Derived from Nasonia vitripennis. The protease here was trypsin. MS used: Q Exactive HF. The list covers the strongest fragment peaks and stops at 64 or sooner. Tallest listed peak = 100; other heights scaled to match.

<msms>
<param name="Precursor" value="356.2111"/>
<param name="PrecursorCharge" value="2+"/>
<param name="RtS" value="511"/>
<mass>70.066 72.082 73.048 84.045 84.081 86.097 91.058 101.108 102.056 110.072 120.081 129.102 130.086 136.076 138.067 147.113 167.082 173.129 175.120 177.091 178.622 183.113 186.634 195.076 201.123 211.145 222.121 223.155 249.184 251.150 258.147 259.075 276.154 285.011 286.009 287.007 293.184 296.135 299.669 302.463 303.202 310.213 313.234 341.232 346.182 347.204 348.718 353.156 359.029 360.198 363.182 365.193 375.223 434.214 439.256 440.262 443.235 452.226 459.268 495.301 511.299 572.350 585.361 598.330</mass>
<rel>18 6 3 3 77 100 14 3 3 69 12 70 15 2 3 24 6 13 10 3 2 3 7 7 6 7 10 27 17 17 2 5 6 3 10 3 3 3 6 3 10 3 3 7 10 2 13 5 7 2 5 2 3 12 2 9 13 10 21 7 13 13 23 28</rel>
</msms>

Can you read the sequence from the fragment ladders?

Precursor at m/z 356.2111 and 2+, hence neutral mass 710.408 Da.

y-ion ladder, read starting at the C-terminus, from H2O plus a proton (19.018):
y1 147.113: +128.095 = K
y? 303.202: +156.089 = a gap, perhaps R, or G + V
y? 440.262: +137.060 = H
y? 511.299: +71.037 = A
y? 598.330: +87.031 = S
Taking the last y ion from MH+ leaves 113.08 = L/I

That gives LSAH[gap 156.089]K; these steps do not settle the rest. Leu and Ile weigh the same, so both are written L.

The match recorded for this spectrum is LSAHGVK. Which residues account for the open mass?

156.089: GV, 156.090 by calculation
Calculated mass 710.408 Da; observed 710.408 Da.

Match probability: 99%
Annotation: V immonium 72.082 | K-NH3 immonium 84.081 | L/I immonium 86.097 | K immonium 101.108 | H immonium 110.072 | y1-H2O 129.102 | y1-NH3 130.086 | y1 147.113 | a2 173.129 | b2-H2O 183.113 | b2 201.123 | internal SAH 296.135 | y6(2+) 299.669 | y3 303.202 | precursor-H2O(2+) 347.204 | internal SAHG 353.156 | internal AHGV 365.193 | y4 440.262 | y5 511.299 | y6 598.330